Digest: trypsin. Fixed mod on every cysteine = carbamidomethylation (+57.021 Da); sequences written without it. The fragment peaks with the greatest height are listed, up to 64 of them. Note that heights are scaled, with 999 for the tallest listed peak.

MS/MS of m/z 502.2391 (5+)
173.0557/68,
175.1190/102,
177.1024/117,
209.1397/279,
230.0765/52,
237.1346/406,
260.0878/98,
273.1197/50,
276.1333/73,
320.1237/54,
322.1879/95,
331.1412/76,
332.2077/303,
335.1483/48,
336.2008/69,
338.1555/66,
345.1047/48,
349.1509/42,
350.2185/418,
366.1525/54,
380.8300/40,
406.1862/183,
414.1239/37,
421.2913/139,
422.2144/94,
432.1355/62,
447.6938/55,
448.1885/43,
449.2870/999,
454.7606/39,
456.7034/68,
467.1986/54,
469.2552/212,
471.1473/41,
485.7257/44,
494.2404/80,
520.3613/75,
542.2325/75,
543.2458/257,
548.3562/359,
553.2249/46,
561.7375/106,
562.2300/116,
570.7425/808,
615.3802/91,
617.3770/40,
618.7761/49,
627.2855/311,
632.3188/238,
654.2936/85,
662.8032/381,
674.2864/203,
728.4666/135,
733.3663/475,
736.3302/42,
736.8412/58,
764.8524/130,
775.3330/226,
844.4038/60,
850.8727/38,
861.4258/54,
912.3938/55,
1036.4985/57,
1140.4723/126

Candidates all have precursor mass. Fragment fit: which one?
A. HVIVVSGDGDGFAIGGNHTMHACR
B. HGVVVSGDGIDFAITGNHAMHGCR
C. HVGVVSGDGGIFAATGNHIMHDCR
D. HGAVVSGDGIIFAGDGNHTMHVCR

Option A.

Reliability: confident
Marked peaks: {"internal GD": 173.0557, "y1": 175.1190, "a2": 209.1397, "internal GDG": 230.0765, "b2": 237.1346, "internal SGD": 260.0878, "internal GFA": 276.1333, "internal DGF": 320.1237, "b3-H2O": 332.2077, "y2": 335.1483, "internal GDGD": 345.1047, "b3": 350.2185, "internal GGNH": 366.1525, "y10³⁺": 380.8300, "y3": 406.1862, "a4": 421.2913, "y7-H2O²⁺": 447.6938, "y7-NH3²⁺": 448.1885, "b4": 449.2870, "y7²⁺": 456.7034, "a5": 520.3613, "y9²⁺": 542.2325, "y4": 543.2458, "b5": 548.3562, "y10-H2O²⁺": 561.7375, "y10-NH3²⁺": 562.2300, "y10²⁺": 570.7425, "b6-H2O": 617.3770, "y11-NH3²⁺": 618.7761, "y11²⁺": 627.2855, "y12-NH3²⁺": 654.2936, "y12²⁺": 662.8032, "y5": 674.2864, "y14²⁺": 764.8524, "y6": 775.3330, "y16²⁺": 850.8727, "y7": 912.3938, "b11": 1036.4985, "y10": 1140.4723}